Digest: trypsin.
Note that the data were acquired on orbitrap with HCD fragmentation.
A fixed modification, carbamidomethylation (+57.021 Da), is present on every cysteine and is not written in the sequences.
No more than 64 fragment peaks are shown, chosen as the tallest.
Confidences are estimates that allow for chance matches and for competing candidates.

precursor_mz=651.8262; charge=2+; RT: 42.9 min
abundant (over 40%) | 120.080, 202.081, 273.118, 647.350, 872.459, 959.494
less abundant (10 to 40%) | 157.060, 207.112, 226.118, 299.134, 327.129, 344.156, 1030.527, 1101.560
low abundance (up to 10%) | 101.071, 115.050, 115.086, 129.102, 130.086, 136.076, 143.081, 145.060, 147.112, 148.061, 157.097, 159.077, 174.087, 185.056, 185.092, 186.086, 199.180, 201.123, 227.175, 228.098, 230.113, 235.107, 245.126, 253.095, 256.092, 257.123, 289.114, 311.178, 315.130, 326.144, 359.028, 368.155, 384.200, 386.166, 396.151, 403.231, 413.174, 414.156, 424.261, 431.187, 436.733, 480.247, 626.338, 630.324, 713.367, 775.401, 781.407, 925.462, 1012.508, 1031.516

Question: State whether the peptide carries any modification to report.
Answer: No, none.

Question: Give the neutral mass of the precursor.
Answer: 1301.638 Da [(m/z − 1.00728) × 2].

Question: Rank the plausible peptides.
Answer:
1) SNAASPQPFRVE (secure, 99%)

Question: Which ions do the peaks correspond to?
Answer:
148.061,y1
403.231,y3
647.350,y5
775.401,y6
872.459,y7
436.733,y7(2+)
959.494,y8
480.247,y8(2+)
1030.527,y9
1101.560,y10
202.081,b2
273.118,b3
344.156,b4
431.187,b5
630.324,y5-17
1012.508,y9-18
185.056,b2-17
256.092,b3-17
326.144,b4-18
327.129,b4-17
413.174,b5-18
414.156,b5-17
174.087,a2
245.126,a3
115.086,AA-28 internal
143.081,AA internal
157.097,SP-28 internal
159.077,AS internal
185.092,SP internal
186.086,NA internal
226.118,PQ internal
230.113,AAS internal
257.123,NAA internal
626.338,PQPFR internal
101.071,immonium Q
120.080,immonium F

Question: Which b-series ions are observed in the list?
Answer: b2, b3, b4 and b5.

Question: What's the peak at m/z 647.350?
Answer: At m/z 647.350: y5, corresponding to the last 5 residues (PFRVE), charge 1+.